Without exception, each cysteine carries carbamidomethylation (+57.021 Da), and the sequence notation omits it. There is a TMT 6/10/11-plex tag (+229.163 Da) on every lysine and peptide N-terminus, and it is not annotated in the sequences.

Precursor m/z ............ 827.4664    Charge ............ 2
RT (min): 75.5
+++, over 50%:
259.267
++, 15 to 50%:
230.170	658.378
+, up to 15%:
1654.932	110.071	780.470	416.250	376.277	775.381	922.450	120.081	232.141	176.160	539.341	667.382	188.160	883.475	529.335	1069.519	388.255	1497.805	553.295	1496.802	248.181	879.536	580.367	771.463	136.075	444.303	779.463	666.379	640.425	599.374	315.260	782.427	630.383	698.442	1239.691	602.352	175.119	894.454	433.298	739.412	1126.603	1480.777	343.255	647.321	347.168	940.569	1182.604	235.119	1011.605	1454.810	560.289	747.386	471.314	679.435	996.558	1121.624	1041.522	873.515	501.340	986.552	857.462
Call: WLEITNEYK (99%)
PTMs: only the fixed ones
Calculated mass: 1652.9180 Da
Bond coverage: 8 of 8
From protein: Spore coat protein P (cotP, P96698)
Protein positions: 9-17
Order not fixed by the main ion series: none
What each peak is: 136.075 Y immonium | 230.170 tag ion | 376.277 y1 | 388.255 a1 | 416.250 b1 | 501.340 a2 | 529.335 b2 | 539.341 y2 | 630.383 a3 | 658.378 b3 | 771.463 b4 | 782.427 y4 | 883.475 y5 | 986.552 b6 | 996.558 y6

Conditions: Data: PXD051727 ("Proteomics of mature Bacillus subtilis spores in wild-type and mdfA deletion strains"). Species of origin: Bacillus subtilis PY79. Sample details: strain: PY79; material: mature spores; extract: high pH reversed-phase peptide fraction; fraction: 5. Proteins were proteolysed with trypsin. Which instrument? Orbitrap Fusion.